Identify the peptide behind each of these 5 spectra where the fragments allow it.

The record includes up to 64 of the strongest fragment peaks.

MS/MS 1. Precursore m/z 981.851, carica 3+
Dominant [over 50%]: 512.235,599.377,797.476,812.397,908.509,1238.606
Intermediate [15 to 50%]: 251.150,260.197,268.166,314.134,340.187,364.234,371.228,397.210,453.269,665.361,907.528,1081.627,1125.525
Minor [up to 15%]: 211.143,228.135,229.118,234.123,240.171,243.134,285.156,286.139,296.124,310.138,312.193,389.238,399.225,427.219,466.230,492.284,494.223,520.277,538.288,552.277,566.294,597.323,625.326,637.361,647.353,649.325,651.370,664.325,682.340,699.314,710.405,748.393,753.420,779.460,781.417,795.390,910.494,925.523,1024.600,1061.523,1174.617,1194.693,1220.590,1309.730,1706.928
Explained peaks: 260.197 y2 +LK, 389.238 y3 +E, 599.377 y5 +PL, 797.476 y7 +PT, 1024.600 y9 +VQ, 1081.627 y10 +G, 1309.730 y12 +DL, 251.150 b2 +IH, 364.234 b3 +I, 566.294 b5 +SD, 665.361 b6 +V, 812.397 b7 +M[Oxidation], 1125.525 b10 +PTD, 1238.606 b11 +L, 371.228 y3-18, 779.460 y7-18, 907.528 y8-18, 908.509 y8-17, 647.353 b6-18, 748.393 b7-64, 1061.523 b10-64, 1174.617 b11-64, 1220.590 b11-18, 211.143 int. LP, 228.135 int. VQ, 229.118 int. DL, 243.134 int. LE, 268.166 int. LPG, 285.156 int. GVQ, 286.139 int. DLG, 296.124 int. PTD-18, 312.193 int. TPL, 314.134 int. PTD, 340.187 int. PLE, 397.210 int. PGLE, 427.219 int. PTDL, 453.269 int. PLEL, 512.235 int. PGLED, 538.288 int. PTPLE, 651.370 int. PTPLEL
Top candidate: IHISDVM[Oxidation]PTDLPGLEDLGVQPTPLELK (confident, 99%)
Monoisotopic mass: 2942.5311 Da
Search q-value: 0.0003
Source protein: NADH dehydrogenase [ubiquinone] 1 alpha subcomplex subunit 9, mitochondrial (Ndufa9, Q9DC69)
Order not shown by the fragments: I1-H2, S4-D5, P8-D10, P12-E15, D16-L17, V19-Q20, P21-T22, P23-L24, L26-K27

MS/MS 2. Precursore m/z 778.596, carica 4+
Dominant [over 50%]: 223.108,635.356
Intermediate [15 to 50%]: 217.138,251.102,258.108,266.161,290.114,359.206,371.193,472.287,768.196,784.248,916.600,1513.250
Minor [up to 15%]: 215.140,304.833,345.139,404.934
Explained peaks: 359.206 y3 +SPR, 472.287 y4 +I, 635.356 y5 +Y, 251.102 b2 +YS, 290.114 b3-18, 223.108 a2, 258.108 int. QE, 266.161 int. HK, 345.139 int. SGAE, 371.193 int. GAEL
Top candidate: YSGAELVWC[Carbamidomethyl]QEEHKNM[Oxidation]GYYDYISPR (tentative, 60%)

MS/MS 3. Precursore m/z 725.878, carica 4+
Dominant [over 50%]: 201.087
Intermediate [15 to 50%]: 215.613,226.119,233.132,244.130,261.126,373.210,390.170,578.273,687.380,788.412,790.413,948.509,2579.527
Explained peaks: 578.273 y6, 788.412 y8 +PI, 261.126 b2 +M[Oxidation]L, 390.170 b3 +E, 233.132 a2
Top candidate: M[Oxidation]LEIDPQKVNIHGGAVSLGHPIGMSGAR (tentative, 60%)

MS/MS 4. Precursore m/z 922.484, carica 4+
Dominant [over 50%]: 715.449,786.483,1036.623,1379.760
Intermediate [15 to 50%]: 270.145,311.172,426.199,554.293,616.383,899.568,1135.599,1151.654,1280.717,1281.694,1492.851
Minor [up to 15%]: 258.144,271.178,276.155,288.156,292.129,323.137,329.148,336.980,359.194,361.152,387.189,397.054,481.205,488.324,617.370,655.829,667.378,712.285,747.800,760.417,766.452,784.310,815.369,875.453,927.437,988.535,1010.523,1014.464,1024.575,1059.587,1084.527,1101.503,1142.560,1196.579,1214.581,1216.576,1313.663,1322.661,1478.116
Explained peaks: 488.324 y4, 616.383 y5 +Q, 715.449 y6 +V, 786.483 y7 +A, 899.568 y8 +L, 1036.623 y9 +H, 1151.654 y10 +D, 1280.717 y11 +E, 1379.760 y12 +V, 1492.851 y13 +L, 288.156 b3 +SSL, 359.194 b4 +A, 815.369 b8, 1014.464 b10 +AQ, 1101.503 b11 +S, 1214.581 b12 +L, 1313.663 b13 +V, 271.178 y2-17, 270.145 b3-18, 1196.579 b12-18, 311.172 int. PNV, 329.148 int. EAQ, 426.199 int. EAQP, 481.205 int. VEDH, 554.293 int. PNVDK, 667.378 int. PNVDKL
Top candidate: SSLATM[Oxidation]AHAQSLVEAQPNVDKLVEDHLAVQSLIR (confident, 99%)
Monoisotopic mass: 3685.9098 Da
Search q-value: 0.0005
Source protein: 2-oxoglutarate dehydrogenase complex component E1 (Ogdh, Q60597)
Order not shown by the fragments: S1-L3, T5-H8, A9-Q10, E14-K21, S31-R34

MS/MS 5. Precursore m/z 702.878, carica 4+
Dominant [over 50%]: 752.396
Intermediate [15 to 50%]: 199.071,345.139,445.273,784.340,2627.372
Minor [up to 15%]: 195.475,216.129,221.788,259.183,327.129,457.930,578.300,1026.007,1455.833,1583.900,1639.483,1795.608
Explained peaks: 752.396 y6, 345.139 b3 +DTQ, 199.071 b2-18, 327.129 b3-18
Top candidate: DTQLITVDEKLDITTLTGVPEEHIK (tentative, 60%)

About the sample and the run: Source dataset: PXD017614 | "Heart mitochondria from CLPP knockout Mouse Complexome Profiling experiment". This one is from Mus musculus. Proteolysis: trypsin. The instrument was Q Exactive. The peak lists were processed by MaxQuant, which moves fragments of known charge to their 1+ m/z.